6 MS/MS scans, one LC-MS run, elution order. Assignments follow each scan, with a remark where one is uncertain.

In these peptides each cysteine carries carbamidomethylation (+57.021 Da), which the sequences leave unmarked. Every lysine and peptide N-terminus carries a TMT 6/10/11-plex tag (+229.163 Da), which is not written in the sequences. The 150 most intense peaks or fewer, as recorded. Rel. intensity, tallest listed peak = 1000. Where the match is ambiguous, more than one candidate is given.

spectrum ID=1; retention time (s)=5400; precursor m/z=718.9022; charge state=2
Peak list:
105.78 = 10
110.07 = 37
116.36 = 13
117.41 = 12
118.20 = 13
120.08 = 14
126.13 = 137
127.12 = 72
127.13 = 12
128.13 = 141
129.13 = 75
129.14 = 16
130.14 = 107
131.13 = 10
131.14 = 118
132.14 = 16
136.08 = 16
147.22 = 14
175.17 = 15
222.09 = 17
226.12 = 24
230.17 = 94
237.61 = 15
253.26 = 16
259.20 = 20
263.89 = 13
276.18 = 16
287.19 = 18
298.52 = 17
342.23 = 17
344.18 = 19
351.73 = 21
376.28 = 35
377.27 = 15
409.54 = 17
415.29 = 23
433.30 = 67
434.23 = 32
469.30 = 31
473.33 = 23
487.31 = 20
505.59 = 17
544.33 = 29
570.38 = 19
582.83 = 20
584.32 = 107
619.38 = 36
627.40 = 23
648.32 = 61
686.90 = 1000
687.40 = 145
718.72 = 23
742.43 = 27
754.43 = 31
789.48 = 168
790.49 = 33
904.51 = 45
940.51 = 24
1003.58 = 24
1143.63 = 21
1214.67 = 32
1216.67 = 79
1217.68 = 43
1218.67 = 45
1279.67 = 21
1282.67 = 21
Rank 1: no reliable match
Measured neutral mass: 1435.790 Da

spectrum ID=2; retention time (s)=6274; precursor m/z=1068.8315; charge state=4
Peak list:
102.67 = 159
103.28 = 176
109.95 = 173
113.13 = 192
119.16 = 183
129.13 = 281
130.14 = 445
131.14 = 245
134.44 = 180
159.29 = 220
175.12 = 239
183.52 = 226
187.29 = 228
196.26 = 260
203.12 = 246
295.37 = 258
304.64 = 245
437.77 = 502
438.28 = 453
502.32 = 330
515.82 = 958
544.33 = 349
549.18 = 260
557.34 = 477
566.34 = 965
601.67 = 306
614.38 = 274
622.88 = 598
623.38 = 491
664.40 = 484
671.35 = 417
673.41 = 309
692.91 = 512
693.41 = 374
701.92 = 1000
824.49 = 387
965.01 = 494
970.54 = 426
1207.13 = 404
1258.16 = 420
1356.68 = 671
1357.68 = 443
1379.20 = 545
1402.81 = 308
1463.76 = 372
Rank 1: unidentified
Measured neutral mass: 4271.297 Da

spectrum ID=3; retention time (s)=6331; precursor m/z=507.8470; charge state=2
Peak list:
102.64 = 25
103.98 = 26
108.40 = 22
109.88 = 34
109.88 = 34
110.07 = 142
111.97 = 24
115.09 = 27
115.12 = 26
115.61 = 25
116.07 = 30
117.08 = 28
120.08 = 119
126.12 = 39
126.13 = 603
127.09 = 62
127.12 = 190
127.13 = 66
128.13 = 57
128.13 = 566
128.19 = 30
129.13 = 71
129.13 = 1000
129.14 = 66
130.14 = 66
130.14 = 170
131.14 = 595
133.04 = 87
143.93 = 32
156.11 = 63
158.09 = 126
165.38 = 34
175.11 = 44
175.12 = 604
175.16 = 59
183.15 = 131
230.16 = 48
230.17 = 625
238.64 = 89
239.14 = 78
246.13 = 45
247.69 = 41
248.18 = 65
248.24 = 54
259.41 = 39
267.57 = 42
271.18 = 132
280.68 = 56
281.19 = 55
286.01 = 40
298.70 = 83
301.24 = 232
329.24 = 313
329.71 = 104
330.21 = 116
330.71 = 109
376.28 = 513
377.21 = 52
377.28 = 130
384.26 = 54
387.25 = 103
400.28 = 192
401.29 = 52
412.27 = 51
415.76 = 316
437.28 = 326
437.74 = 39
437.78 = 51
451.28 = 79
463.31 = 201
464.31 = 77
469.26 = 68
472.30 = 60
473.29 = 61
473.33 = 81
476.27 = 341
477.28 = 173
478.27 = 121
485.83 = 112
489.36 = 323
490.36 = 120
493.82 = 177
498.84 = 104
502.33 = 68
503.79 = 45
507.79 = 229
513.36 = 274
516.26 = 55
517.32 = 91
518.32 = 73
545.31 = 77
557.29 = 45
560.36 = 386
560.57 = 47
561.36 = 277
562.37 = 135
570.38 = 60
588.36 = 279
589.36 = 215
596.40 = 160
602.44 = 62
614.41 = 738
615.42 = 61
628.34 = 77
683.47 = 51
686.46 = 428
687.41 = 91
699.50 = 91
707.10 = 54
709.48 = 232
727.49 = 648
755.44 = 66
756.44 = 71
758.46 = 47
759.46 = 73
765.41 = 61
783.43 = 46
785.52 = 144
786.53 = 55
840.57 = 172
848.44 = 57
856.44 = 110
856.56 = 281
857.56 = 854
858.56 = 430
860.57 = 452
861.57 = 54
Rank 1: VIATLLR - speculative, 30%
Measured neutral mass: 1013.679 Da
Matched peaks:
126.12,tag reporter
126.13,tag reporter
127.12,tag reporter
127.13,tag reporter
128.13,tag reporter
128.13,tag reporter
129.13,tag reporter
129.13,tag reporter
129.14,tag reporter
130.14,tag reporter
130.14,tag reporter
131.14,tag reporter
158.09,y1-NH3
175.12,y1
230.17,whole tag
271.18,y2-NH3
301.24,a1
329.24,b1
384.26,y3-NH3
401.29,y3
498.84,prec-H2O++
502.33,y4
513.36,b3
596.40,b4-H2O
614.41,b4
686.46,y6
699.50,a5
709.48,b5-H2O
727.49,b5
840.57,b6

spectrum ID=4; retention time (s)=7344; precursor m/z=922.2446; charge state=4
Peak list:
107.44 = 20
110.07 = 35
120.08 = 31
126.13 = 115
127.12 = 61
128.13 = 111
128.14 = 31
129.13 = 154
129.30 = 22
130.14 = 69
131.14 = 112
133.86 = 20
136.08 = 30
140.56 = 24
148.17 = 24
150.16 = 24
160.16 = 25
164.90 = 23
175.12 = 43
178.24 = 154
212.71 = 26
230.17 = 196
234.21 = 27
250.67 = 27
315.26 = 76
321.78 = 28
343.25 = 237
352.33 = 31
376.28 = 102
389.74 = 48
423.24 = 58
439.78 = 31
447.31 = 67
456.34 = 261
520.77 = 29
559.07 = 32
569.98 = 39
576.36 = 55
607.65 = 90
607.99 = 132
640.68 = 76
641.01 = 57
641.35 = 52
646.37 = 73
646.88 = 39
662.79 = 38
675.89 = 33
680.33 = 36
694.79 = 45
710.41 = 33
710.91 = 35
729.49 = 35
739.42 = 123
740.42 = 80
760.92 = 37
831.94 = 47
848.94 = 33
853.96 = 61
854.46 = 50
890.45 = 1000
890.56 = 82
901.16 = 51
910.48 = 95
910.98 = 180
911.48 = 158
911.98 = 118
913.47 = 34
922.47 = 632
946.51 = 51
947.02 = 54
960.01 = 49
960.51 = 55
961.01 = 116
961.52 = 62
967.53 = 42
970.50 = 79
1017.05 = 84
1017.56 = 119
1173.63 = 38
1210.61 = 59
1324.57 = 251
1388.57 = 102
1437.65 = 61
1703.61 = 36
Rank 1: none found
Measured neutral mass: 3684.949 Da

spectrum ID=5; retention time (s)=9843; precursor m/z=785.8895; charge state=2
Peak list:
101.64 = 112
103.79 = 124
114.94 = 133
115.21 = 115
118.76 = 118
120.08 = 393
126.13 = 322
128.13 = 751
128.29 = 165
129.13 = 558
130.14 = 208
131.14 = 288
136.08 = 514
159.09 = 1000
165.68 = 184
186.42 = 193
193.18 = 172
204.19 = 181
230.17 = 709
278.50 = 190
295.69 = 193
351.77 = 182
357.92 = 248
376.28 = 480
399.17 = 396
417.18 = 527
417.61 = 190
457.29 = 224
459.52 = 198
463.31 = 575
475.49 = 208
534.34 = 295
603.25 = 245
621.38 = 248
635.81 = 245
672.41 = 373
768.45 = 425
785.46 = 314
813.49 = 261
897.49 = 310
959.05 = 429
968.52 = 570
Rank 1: not identified
Measured neutral mass: 1569.764 Da

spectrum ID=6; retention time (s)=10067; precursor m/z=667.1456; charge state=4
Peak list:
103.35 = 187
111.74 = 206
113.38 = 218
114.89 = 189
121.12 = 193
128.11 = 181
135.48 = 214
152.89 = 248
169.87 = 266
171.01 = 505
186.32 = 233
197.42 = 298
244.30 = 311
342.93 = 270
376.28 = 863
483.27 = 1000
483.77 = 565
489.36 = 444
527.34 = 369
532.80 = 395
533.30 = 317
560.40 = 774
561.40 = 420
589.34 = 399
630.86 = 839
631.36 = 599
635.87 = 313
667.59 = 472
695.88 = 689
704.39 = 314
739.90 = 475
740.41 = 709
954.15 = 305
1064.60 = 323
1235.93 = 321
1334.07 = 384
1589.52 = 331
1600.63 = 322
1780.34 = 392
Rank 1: unknown
Measured neutral mass: 2664.553 Da

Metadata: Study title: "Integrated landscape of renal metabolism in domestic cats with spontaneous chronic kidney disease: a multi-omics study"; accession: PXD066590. Sampled organism(s): Felis catus. Sample details: material: kidney medulla. The protein sample was treated with trypsin for digestion. Acquired on Orbitrap Fusion Lumos.